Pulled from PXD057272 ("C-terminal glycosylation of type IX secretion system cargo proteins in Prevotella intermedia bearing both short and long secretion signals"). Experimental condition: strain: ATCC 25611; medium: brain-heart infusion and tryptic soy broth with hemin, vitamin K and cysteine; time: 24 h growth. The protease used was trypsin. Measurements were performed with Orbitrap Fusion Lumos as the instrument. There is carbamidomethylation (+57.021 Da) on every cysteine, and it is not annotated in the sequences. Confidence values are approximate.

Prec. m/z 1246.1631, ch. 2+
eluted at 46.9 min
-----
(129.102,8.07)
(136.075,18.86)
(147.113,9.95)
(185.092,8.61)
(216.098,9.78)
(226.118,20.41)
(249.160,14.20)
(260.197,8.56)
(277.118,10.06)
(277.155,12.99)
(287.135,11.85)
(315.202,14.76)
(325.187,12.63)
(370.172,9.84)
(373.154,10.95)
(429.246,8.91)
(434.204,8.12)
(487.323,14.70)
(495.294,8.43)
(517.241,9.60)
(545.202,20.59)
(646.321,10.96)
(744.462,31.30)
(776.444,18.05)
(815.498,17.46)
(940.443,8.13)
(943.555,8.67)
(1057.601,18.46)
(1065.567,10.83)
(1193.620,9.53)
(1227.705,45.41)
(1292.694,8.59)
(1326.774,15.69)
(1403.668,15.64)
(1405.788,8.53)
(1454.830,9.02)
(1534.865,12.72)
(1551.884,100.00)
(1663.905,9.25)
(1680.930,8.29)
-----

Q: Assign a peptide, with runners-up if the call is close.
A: LYTTGGAFEPGAVGLNQAGTVQVLK
Match confidence: 0.99
Other candidates: none

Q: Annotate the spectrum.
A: y16+ = 1551.884, y12+ = 1227.705, y7+ = 744.462, int(PGA) = 226.118, imm. Y = 136.075, y10+ = 1057.601, y16++ = 776.444, y8+ = 815.498, y13+ = 1326.774, y4+ = 487.323, a2+ = 249.160, b2+ = 277.155, y16-NH3+ = 1534.865, int(PGAV) = 325.187, int(TGGA) = 287.135, b7-H2O+ = 646.321, int(FE) = 277.118, y1+ = 147.113, int(TGG) = 216.098, y17-NH3+ = 1663.905, y15+ = 1454.830, y9+ = 943.555, y2+ = 260.197, int(PGAVGL) = 495.294, y17+ = 1680.930, b9+ = 940.443, y1-H2O+ = 129.102

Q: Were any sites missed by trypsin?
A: Count: 0.

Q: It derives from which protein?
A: Por secretion system protein (CTM58_08000, A0A2M8TVR2), residues 243 to 267 (not unique: other genes encoding it, 13).